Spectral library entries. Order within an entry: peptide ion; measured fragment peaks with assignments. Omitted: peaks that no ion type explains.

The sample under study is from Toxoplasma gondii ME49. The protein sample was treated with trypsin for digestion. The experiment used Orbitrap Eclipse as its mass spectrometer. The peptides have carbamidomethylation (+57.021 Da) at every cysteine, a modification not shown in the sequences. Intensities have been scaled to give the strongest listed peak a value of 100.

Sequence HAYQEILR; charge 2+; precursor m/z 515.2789
84.044; 10 <imm E-H2O>
86.096; 57 <imm L/I>
101.071; 8 <imm Q>
102.055; 5 <imm E>
110.071; 96 <imm H>
112.086; 5 <imm R-NH3>
136.075; 9 <imm Y>
158.092; 7 <y1-NH3>
175.119; 73 <y1>
181.108; 27 <a2>
199.180; 9 <internal IL-CO>
209.103; 52 <b2>
227.175; 15 <internal IL>
271.176; 27 <y2-NH3>
288.204; 6 <y2>
354.158; 13 <b3-H2O>
384.262; 5 <y3-NH3>
401.288; 5 <y3>
421.171; 4 <internal YQE>
506.272; 14 <prec-H2O++>
530.331; 5 <y4>
658.389; 20 <y5>
821.451; 100 <y6>
892.486; 92 <y7>
Confidence: 99%

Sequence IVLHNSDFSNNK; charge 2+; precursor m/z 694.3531
110.070; 49 <imm H>
120.080; 7 <imm F>
129.101; 43 <y1-H2O>
130.085; 13 <y1-NH3>
147.112; 19 <y1>
185.164; 64 <a2>
213.159; 55 <b2>
223.154; 14 <internal LH-CO>
244.128; 14 <y2-NH3>
251.149; 34 <internal LH>
252.108; 19 <internal HN>
261.155; 18 <y2>
350.217; 7 <internal VLH>
365.191; 10 <internal LHN>
375.198; 12 <y3>
435.308; 18 <a4>
454.167; 13 <internal HNSD>
462.230; 19 <y4>
463.303; 17 <b4>
523.221; 20 <y9-NH3++>
531.733; 92 <y9++>
577.344; 12 <b5>
579.763; 11 <y10-NH3++>
588.275; 39 <y10++>
609.299; 29 <y5>
637.808; 18 <y11++>
685.346; 8 <prec-H2O++>
685.846; 8 <prec-H2O++ 13C>
724.327; 11 <y6>
779.402; 23 <b7>
811.357; 41 <y7>
908.377; 24 <y8-NH3>
925.400; 100 <y8>
926.468; 15 <b8>
995.494; 11 <b9-H2O>
1045.428; 12 <y9-NH3>
1062.460; 56 <y9>
1127.545; 12 <b10>
1158.516; 9 <y10-NH3>
1175.544; 36 <y10>
1241.592; 7 <b11>
Confidence: 99%

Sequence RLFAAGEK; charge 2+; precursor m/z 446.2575
84.044; 15 <imm E-H2O>
84.080; 71 <imm K-NH3>
86.096; 44 <imm L/I>
102.054; 33 <imm E>
120.080; 9 <imm F>
129.102; 81 <y1-H2O>
130.086; 67 <y1-NH3>
147.112; 100 <y1>
187.070; 8 <internal GE>
253.166; 5 <b2-NH3>
258.145; 18 <y2-H2O>
300.171; 12 <b6-NH3++>
315.167; 14 <y3-H2O>
333.176; 27 <y3>
404.214; 6 <y4>
417.259; 6 <b3>
437.255; 9 <prec-H2O++>
460.301; 7 <a4>
488.296; 28 <b4>
531.341; 22 <a5>
559.335; 24 <b5>
588.361; 19 <a6>
599.326; 10 <b6-NH3>
616.357; 68 <b6>
622.317; 5 <y6>
717.404; 80 <a7>
728.371; 6 <b7-NH3>
735.398; 8 <y7>
745.398; 69 <b7>
Confidence: 99%

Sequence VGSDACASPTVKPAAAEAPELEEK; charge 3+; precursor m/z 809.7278
129.101; 23 <a2>
157.096; 7 <b2>
169.097; 5 <internal PA>
171.112; 6 <internal PT-CO>
199.107; 5 <internal PT>
228.171; 5 <internal VK>
232.075; 5 <internal AC>
240.134; 7 <internal PAA>
258.145; 5 <y2-H2O>
260.087; 6 <internal GSD>
276.156; 7 <y2>
331.126; 11 <internal GSDA>
340.187; 5 <internal PEL>
341.146; 4 <b4-H2O>
359.156; 7 <b4>
387.188; 4 <y3-H2O>
405.200; 4 <y3>
412.185; 5 <b5-H2O>
426.271; 10 <internal PTVK>
469.227; 5 <internal PELE>
511.252; 6 <internal PAAAEA>
518.284; 6 <y4>
598.268; 6 <internal PELEE>
627.815; 11 <y12++>
691.864; 15 <y13++>
744.379; 37 <y6>
815.414; 18 <y7>
840.446; 33 <y16++>
883.962; 23 <y17++>
919.482; 24 <y18++>
928.382; 4 <b10-H2O>
944.457; 10 <y8>
946.393; 4 <b10>
999.497; 35 <y19++>
1015.491; 16 <y9>
1027.443; 4 <b11-H2O>
1035.016; 18 <y20++>
1086.531; 14 <y10>
1092.528; 11 <y21++>
1136.048; 7 <y22++>
1157.566; 9 <y11>
1164.555; 21 <y23++>
1254.622; 100 <y12>
1382.716; 15 <y13>
1679.890; 7 <y16>
Confidence: 99%

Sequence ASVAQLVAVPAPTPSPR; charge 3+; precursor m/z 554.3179
141.103; 22 <internal PA-CO>
159.076; 6 <b2>
169.097; 12 <internal PA>
171.113; 18 <internal VA>
175.119; 10 <y1>
187.108; 8 <internal SV>
197.128; 8 <internal VP>
199.108; 14 <internal PT>
200.102; 8 <internal AQ>
228.632; 10 <y4++>
240.134; 18 <b3-H2O>
255.145; 8 <y2-NH3>
299.174; 9 <internal VAQ>
327.682; 23 <y6++>
367.199; 8 <internal PAPT>
411.727; 8 <y8++>
456.257; 52 <y4>
557.309; 13 <y5>
570.325; 14 <b6>
636.347; 10 <y6-H2O>
654.359; 96 <y6>
740.429; 9 <b8>
804.430; 13 <y8-H2O>
805.429; 14 <y8-NH3>
822.450; 100 <y8>
Confidence: 99%

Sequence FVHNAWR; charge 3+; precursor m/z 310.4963
87.055; 2 <imm N>
110.071; 45 <imm H>
112.087; 2 <imm R-NH3>
120.081; 100 <imm F>
158.092; 5 <y1-NH3>
159.092; 9 <imm W>
175.119; 15 <y1>
209.140; 4 <internal VH-CO>
219.149; 2 <a2>
237.135; 9 <internal VH>
252.109; 4 <internal HN>
258.124; 1 <internal AW>
333.659; 5 <y5-NH3++>
342.173; 12 <y5++>
344.172; 5 <y2-NH3>
351.178; 1 <internal VHN>
361.198; 7 <y2>
366.192; 1 <b3-H2O>
372.167; 1 <internal NAW>
384.202; 2 <b3>
415.210; 1 <y3-NH3>
432.235; 8 <y3>
529.251; 7 <y4-NH3>
546.277; 28 <y4>
666.308; 1 <y5-NH3>
683.335; 3 <y5>
Confidence: 99%